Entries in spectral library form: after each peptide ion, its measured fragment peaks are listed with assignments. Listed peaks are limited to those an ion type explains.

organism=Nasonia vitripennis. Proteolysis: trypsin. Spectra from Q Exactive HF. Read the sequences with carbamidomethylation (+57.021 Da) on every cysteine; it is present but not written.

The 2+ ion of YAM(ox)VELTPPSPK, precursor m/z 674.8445
  ion at 525.3027, 100 (y5)
  ion at 868.4774, 48 (y8)
  ion at 136.0756, 48 (immonium Y)
  ion at 382.1417, 37 (b3)
  ion at 967.5486, 36 (y9)
  ion at 129.1020, 30 (y1-18)
  ion at 626.3499, 29 (y6)
  ion at 201.1228, 26 (internal VE-28)
  ion at 739.4301, 25 (y7)
  ion at 207.1125, 24 (a2)
  ion at 244.1647, 20 (y2)
  ion at 219.1151, 18 (internal M(ox)V-28)
  ion at 235.1068, 18 (b2)
  ion at 147.1125, 17 (y1)
  ion at 229.1172, 17 (internal VE)
  ion at 318.1468, 15 (b3-64)
  ion at 219.0787, 11 (internal AM(ox))
  ion at 130.0857, 10 (y1-17)
  ion at 102.0547, 9 (immonium E)
  ion at 642.8421, 9 (parent-64^2)
  ion at 247.1110, 7 (internal M(ox)V)
  ion at 850.4631, 5 (y8-18)
Conf.: secure